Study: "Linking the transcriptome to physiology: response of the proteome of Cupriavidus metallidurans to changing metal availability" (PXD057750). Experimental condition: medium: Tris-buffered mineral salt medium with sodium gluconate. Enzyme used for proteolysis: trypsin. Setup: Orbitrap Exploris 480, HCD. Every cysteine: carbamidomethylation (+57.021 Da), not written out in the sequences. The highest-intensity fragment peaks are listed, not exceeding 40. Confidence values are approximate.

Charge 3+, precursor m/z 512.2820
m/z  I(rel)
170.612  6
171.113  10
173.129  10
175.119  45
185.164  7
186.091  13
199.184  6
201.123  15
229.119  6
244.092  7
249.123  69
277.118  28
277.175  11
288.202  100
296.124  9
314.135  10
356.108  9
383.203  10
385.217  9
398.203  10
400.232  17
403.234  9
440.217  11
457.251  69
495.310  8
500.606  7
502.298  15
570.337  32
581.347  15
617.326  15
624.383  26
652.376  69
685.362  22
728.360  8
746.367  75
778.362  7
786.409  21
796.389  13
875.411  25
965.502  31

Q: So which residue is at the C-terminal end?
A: R = arginine.

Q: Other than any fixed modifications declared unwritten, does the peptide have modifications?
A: No, nothing to report.

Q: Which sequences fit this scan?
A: IDRPVAPTDLGPQR 99%

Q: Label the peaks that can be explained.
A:
y4	457.25
b6	652.38
y1	175.12
y5	570.34
b9	965.50
a6	624.38
y6	685.36
y7	786.41
y3	400.23
a2	201.12
b5	581.35
y3-17	383.20
int(PTD)	314.14
int(VA)	171.11
int(PTD-18)	296.12
b3	385.22
b2	229.12
Likely also present: FEEDVDIR/2 at m/z 511.74, with b2 277.12, y2 288.20, y4 502.30, y5 617.33, y6 746.37, y7 875.41